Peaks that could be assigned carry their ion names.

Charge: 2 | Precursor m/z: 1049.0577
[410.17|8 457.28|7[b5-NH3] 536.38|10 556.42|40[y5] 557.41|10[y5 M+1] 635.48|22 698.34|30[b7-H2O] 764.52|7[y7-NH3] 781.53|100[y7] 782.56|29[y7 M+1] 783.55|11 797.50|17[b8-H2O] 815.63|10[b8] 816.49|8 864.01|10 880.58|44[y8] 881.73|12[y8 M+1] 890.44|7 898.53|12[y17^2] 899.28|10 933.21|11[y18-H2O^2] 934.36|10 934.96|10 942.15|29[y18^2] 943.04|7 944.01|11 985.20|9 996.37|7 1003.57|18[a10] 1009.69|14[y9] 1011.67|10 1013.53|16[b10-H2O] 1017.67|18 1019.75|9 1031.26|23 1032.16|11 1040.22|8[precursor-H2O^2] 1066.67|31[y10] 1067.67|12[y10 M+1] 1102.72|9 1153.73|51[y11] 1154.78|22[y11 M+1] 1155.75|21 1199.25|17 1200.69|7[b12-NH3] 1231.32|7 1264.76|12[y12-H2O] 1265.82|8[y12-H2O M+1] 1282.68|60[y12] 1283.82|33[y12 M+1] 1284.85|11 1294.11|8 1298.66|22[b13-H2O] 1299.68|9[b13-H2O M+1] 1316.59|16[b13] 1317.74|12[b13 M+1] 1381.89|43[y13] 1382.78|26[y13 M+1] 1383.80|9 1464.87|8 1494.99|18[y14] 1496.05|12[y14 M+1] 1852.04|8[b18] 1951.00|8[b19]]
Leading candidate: TISGDELVESGEVPKPNVVK
Match probability: 0.99
PTMs: none | Calculated mass: 2096.1001 Da | Precursor error: +0.3 ppm | Cleavages seen: 13 of 19 | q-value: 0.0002 | Taxon: Haloferax volcanii | Observed mass: 2096.101 Da | Order not fixed by the main ion series: T1-I2, G4-E6, P14-K15, P16-V18

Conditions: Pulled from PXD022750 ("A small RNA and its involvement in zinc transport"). The sample derives from Haloferax volcanii. Recorded for this sample: strain: H66; genotype: wild type; material: cells; extract: cytosolic fraction; medium: Hv-Ca medium with uracil; time: exponential phase (OD650 0.6-0.74). Protease for the digest: trypsin. Peptides were fragmented with CID and the spectra were recorded on LTQ Orbitrap Velos. Fragment masses are of low resolution, good to about 0.5 m/z.